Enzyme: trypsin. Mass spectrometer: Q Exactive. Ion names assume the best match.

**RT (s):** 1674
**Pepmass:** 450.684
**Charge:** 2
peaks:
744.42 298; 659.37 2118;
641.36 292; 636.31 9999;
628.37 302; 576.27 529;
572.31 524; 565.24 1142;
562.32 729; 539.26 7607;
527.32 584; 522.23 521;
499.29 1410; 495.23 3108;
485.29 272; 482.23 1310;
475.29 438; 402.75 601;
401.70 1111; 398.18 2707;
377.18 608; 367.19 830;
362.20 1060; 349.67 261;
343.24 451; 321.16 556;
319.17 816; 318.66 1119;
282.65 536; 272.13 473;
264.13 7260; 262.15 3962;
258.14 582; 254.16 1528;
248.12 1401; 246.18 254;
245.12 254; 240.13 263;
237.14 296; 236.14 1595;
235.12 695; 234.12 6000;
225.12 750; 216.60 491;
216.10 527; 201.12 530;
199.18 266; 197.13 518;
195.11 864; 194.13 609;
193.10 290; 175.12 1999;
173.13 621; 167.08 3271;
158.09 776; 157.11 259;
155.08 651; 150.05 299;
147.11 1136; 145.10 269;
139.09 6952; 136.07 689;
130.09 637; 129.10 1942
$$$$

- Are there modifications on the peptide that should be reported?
  Yes. Present: phosphorylation on S1.

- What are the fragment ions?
  y6 (636.31) | y5 (539.26) | b3-98 (264.13) | y2 (262.15) | b2-98 (167.08) | y1 (175.12) | y4 (482.23) | y6(2+) (318.66) | precursor-98(2+) (401.70) | PP internal (195.11) | y7(2+) (367.19) | y3 (319.17) | y1-17 (158.09) | imm Y (136.07) | PG internal (155.08) | b4-98 (321.16) | y5-17 (522.23) | y1-18 (157.11) | y2-17 (245.12)

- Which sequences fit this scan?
  S[+79.9663]PPGYGSR
P(correct): 0.99

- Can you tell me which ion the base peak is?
  The m/z 636.31 peak is y6, meaning the last 6 residues (PGYGSR), charge 1+.

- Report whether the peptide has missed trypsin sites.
  None were missed.